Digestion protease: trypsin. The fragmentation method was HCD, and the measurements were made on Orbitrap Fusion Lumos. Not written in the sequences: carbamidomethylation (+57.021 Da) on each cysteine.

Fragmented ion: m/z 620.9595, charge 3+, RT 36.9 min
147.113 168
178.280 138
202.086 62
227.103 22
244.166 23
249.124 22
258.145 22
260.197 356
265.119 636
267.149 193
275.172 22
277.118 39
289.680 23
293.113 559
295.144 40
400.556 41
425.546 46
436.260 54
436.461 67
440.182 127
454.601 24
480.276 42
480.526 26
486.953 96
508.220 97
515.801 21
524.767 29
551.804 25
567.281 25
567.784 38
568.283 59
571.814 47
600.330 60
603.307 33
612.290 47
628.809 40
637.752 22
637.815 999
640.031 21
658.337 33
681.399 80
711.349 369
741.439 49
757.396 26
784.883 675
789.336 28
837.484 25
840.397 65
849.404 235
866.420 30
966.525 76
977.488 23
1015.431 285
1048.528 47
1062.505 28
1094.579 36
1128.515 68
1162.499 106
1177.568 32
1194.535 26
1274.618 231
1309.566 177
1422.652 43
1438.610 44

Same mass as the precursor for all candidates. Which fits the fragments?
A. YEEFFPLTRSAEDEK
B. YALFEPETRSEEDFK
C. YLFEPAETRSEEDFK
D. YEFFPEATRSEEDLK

Option D: YEFFPEATRSEEDLK. Number of matched b and y ions: 6 for A, 2 for B, 2 for C and 13 for D.

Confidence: high
Fragment annotation: y1 at 147.11; y2 at 260.20; y8 at 977.49; y9 at 1048.53; y9 2+ at 524.77; y10 at 1177.57; y11 at 1274.62; y11 2+ at 637.82; y12 2+ at 711.35; y13 2+ at 784.88; y14 2+ at 849.40; b2 at 293.11; b3 at 440.18; y11-H2O 2+ at 628.81; y14-H2O 2+ at 840.40; a2 at 265.12; PE internal at 227.10; EF-CO internal at 249.12; FF-CO internal at 267.15; EF internal at 277.12; FF internal at 295.14